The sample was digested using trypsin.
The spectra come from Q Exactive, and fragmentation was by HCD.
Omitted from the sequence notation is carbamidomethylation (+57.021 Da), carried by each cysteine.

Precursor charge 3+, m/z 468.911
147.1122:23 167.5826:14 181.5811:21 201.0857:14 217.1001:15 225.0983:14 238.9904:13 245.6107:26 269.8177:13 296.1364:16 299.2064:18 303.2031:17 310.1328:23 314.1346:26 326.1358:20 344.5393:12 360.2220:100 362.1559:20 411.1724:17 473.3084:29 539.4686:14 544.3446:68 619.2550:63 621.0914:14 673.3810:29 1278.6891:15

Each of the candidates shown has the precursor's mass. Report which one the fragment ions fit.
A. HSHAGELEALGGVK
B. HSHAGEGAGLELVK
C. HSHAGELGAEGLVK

Which one? A, HSHAGELEALGGVK. Compare the matched b and y ions: 13 for A, 8 for B and 9 for C.

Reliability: 0.99
Marked peaks: 147.1122 = y1, 181.5811 = b3²⁺, 201.0857 = EA internal, 217.1001 = b4²⁺, 225.0983 = b2, 245.6107 = b5²⁺, 296.1364 = SHA internal, 303.2031 = y3, 310.1328 = b6²⁺, 360.2220 = y4, 362.1559 = b3, 473.3084 = y5, 544.3446 = y6, 619.2550 = b6, 673.3810 = y7